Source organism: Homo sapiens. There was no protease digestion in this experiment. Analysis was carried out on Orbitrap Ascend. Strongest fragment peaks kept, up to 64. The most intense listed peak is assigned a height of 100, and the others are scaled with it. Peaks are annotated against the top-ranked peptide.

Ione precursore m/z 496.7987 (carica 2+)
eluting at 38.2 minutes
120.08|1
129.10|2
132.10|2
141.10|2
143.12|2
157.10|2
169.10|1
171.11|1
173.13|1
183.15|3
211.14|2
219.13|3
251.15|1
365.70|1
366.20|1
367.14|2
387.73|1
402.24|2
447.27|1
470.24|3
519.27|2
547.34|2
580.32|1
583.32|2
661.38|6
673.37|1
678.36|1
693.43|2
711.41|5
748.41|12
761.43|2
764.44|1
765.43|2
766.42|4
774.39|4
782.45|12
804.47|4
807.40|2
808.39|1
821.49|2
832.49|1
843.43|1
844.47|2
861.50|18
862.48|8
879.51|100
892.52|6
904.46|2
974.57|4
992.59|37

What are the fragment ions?
y1 = 132.10; y2 = 219.13; y4 = 470.24; y5 = 583.32; y6 = 711.41; y7 = 782.45; y8 = 879.51; b2 = 211.14; b7++ = 387.73; b8 = 861.50; y7-H2O = 764.44; y7-NH3 = 765.43; y8-NH3 = 862.48; b8-NH3 = 844.47; a2 = 183.15; precursor = 992.59; int PA-CO = 141.10; int PA = 169.10; int LH = 251.15; int PAKLH = 547.34; int PAKLHN = 661.38

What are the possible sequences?
IPAKLHNSL
Posterior probability: 0.99

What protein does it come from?
Vigilin (HDLBP, Q00341), residues 660 to 668.